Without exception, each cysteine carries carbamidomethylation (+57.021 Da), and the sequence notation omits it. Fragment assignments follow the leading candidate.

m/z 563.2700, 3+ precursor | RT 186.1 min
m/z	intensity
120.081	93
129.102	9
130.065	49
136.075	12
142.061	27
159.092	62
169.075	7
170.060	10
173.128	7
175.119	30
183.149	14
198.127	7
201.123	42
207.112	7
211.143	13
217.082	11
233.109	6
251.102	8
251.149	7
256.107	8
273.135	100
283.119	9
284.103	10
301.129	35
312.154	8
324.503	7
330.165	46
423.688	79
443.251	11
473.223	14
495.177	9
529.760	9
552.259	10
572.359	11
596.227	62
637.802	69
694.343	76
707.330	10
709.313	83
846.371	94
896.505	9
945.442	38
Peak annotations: 175.119 = y1, 495.177 = y3, 596.227 = y4, 709.313 = y5, 846.371 = y6, 423.688 = y6^2+, 945.442 = y7, 473.223 = y7^2+, 529.760 = y8^2+, 637.802 = y10^2+, 694.343 = y11^2+, 301.129 = b2, 283.119 = b2-H2O, 284.103 = b2-NH3, 273.135 = a2, 173.128 = int. LS-CO, 201.123 = int. LS, 217.082 = int. SE, 251.149 = int. HL, 312.154 = int. LSE-H2O, 330.165 = int. LSE, 443.251 = int. LSEL, 159.092 = imm W
Candidate sequences: {"NWLSELVHLTCCR": 0.99}
Calculated monoisotopic mass: 1686.7970 Da; Precursor mass error: -5.2 ppm; Measured neutral mass: 1686.788 Da; Order taken from the database: N1-W2, S4-E5

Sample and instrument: Source species: Homo sapiens. Recorded for this sample: material: cultured cells; medium: RPMI 1640 with 10% fetal calf serum. The peptides come from proteins digested with trypsin. The peptide ions were fragmented by HCD.